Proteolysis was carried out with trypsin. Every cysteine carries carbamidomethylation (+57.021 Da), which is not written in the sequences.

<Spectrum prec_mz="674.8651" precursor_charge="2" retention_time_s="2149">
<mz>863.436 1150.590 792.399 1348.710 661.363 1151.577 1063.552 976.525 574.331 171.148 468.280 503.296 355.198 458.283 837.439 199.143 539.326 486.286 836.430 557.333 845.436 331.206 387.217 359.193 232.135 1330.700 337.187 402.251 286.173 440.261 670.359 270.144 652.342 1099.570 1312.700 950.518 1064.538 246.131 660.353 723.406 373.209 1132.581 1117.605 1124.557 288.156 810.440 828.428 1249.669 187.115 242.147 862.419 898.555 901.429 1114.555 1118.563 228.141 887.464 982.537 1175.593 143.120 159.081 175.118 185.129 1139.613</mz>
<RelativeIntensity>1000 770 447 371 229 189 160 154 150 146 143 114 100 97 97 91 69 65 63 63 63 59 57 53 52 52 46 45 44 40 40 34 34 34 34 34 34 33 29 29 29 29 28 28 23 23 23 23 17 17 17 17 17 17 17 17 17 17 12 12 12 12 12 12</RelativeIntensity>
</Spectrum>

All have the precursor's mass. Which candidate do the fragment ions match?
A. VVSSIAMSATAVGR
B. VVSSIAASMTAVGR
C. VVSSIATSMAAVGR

VVSSIAMSATAVGR, labeled A. Match counts for b and y ions: 18 for A, 16 for B and 15 for C.

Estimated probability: 0.99
What each peak is:
  175.118 y1
  331.206 y3
  402.251 y4
  503.296 y5
  574.331 y6
  661.363 y7
  792.399 y8
  863.436 y9
  976.525 y10
  1063.552 y11
  1150.590 y12
  1249.669 y13
  199.143 b2
  286.173 b3
  373.209 b4
  486.286 b5
  557.333 b6
  1117.605 b12
  845.436 y9-H2O
  1132.581 y12-H2O
  355.198 b4-H2O
  468.280 b5-H2O
  539.326 b6-H2O
  670.359 b7-H2O
  828.428 b9-H2O
  1099.570 b12-H2O
  171.148 a2
  185.129 IA internal
  270.144 SSI-H2O internal
  288.156 SSI internal
  359.193 SSIA internal